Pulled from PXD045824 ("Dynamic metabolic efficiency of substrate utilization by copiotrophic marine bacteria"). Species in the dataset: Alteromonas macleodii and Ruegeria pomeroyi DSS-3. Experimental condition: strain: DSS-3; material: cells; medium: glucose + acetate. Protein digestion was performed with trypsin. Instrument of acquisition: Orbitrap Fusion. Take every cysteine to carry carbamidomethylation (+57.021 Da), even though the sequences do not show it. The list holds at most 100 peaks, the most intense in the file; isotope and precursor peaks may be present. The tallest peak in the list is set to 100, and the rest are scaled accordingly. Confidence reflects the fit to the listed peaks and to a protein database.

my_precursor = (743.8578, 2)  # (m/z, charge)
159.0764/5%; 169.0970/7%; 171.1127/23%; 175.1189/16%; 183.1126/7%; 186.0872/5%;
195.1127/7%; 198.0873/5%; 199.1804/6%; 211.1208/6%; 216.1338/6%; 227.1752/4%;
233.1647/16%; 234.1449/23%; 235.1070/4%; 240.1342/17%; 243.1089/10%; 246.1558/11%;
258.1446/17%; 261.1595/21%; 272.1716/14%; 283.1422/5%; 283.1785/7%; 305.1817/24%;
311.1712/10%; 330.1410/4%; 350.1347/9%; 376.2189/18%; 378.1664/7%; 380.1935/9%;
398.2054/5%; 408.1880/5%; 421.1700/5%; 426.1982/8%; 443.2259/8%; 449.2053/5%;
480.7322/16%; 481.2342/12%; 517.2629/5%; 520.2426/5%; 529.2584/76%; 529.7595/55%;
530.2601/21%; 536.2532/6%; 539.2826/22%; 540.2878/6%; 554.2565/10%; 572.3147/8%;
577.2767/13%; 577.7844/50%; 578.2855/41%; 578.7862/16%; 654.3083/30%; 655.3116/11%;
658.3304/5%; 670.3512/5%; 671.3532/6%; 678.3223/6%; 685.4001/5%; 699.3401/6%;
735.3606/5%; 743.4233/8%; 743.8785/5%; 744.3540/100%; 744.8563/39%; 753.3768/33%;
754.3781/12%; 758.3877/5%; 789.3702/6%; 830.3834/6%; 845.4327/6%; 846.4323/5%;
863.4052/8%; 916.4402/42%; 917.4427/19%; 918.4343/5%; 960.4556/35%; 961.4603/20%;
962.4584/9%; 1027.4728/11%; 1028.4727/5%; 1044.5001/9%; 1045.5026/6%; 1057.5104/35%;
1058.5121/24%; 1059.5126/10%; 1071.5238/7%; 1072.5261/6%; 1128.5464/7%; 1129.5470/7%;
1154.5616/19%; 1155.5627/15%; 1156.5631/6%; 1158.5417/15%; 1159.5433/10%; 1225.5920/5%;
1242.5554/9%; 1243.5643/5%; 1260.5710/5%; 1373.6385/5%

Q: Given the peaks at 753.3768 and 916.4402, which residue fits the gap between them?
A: Between the peaks lies a gap of 163.0634, matching tyrosine (Y), for which the residue mass is 163.0633.

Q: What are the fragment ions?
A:
| m/z | ion |
|---|---|
| 234.14 | y2 +SK |
| 305.18 | y3 +A |
| 376.22 | y4 +A |
| 539.28 | y5 +Y |
| 654.31 | y6 +D |
| 753.38 | y7 +V |
| 916.44 | y8 +Y |
| 1044.50 | y9 +Q |
| 1158.54 | y10 +N |
| 1373.64 | y13 +GSA |
| 171.11 | b2 +LG |
| 258.14 | b3 +S |
| 443.23 | b5 +AN |
| 216.13 | y2-H2O |
| 1027.47 | y9-NH3 |
| 240.13 | b3-H2O |
| 311.17 | b4-H2O |
| 426.20 | b5-NH3 |
| 554.26 | b6-NH3 |
| 330.14 | internal-GSAN |
| 350.13 | internal-DYA |
| 378.17 | internal-YVD |
| 421.17 | internal-DYAA |
| 449.21 | internal-VDYA |
| 540.29 | y5 iso1 |
| 655.31 | y6 iso1 |
| 754.38 | y7 iso1 |
| 917.44 | y8 iso1 |
| 1028.47 | y9-NH3 iso1 |
| 1045.50 | y9 iso1 |
| 1159.54 | y10 iso1 |

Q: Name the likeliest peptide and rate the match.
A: LGSANQYVDYAASK
Conf.: very likely
Alternative assignments: none
Apparently also in the isolation window: IGADGPECLSNVPR [z=2] - y1 175.12, y2 272.17, y5 572.31, y6 685.40, y7 845.43, y9 1071.52, y10 1128.55, y11 1243.56